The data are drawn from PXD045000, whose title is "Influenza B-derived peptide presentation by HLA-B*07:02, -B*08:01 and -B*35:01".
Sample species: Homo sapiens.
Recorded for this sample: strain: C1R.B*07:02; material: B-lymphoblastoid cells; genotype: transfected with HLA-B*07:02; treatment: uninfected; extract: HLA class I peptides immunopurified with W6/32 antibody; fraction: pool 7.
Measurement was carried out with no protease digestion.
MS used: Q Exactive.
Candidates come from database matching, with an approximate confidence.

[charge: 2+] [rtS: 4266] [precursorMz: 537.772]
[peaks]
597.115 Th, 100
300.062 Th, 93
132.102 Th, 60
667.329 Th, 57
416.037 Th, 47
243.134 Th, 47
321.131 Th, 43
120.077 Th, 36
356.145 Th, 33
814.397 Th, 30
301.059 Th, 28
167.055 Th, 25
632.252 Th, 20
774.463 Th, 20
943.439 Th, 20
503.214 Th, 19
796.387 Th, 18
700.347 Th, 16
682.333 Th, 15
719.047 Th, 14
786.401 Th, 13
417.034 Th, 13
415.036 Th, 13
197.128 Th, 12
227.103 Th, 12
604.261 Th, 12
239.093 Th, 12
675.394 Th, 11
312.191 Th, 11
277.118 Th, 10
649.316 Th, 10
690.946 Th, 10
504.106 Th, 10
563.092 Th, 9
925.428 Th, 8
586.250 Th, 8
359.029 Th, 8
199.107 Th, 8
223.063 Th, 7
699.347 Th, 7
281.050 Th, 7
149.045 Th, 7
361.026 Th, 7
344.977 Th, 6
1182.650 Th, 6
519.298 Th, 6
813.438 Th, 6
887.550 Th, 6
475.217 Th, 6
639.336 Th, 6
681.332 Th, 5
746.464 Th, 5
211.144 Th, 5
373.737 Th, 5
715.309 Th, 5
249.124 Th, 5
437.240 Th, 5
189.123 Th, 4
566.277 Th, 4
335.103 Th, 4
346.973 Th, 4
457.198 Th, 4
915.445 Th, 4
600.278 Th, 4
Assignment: TPLPEEFEL (99%)
Share of listed intensity explained: 35% | Cleavages seen: 5 of 8 | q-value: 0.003 | Neutral mass: 1073.529 Da
Annotation: 132.102 (y1); 199.107 (b2); 243.134 (y2-H2O); 312.191 (b3); 356.145 (PEE internal); 437.240 (PLPE internal); 503.214 (PEEF internal); 566.277 (PLPEE internal); 632.252 (PEEFE internal); 639.336 (a6); 649.316 (b6-H2O); 667.329 (b6); 786.401 (a7); 796.387 (b7-H2O); 814.397 (b7); 915.445 (a8); 925.428 (b8-H2O); 943.439 (b8)